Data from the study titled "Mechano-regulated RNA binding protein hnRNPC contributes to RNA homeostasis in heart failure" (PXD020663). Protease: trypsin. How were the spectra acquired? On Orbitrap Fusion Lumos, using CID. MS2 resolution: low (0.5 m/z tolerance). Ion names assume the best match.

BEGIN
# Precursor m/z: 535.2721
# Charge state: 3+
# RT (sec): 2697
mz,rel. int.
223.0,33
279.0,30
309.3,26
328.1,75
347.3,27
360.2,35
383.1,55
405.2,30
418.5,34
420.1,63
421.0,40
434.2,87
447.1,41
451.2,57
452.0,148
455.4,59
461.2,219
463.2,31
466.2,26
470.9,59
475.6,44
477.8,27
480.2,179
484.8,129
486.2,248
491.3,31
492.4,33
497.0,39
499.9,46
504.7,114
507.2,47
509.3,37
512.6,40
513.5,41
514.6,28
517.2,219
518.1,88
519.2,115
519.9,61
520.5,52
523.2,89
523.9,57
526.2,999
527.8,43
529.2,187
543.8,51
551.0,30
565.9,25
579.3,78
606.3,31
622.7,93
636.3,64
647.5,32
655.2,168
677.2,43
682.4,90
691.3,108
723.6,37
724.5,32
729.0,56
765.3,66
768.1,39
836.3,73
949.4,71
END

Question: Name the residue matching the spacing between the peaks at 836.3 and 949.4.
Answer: The observed gap, 113.1, agrees with the residue mass of leucine or isoleucine (L/I), 113.1.

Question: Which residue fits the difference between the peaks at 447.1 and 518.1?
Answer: A residue mass of 71.0, that of alanine (A), matches the observed gap of 71.0.

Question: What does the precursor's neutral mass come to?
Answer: First m/z − 1.00728, then × 3: 1602.794 Da.

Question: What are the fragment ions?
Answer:
mz,ion
223.0,y2
447.1,y4
518.1,y5
655.2,y6
328.1,y6^2
420.1,y8^2
484.8,y9^2
507.2,b2
636.3,b3
765.3,b4
836.3,b5
949.4,b6
543.8,b7^2
579.3,b8^2
622.7,b9^2
691.3,b10^2
461.2,b10^3
480.2,b11^3
682.4,b10-H2O^2
529.2,parent-H2O^3

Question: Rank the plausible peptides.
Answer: (tmtpro)-TTEEALHASHGF, confident

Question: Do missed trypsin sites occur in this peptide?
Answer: No.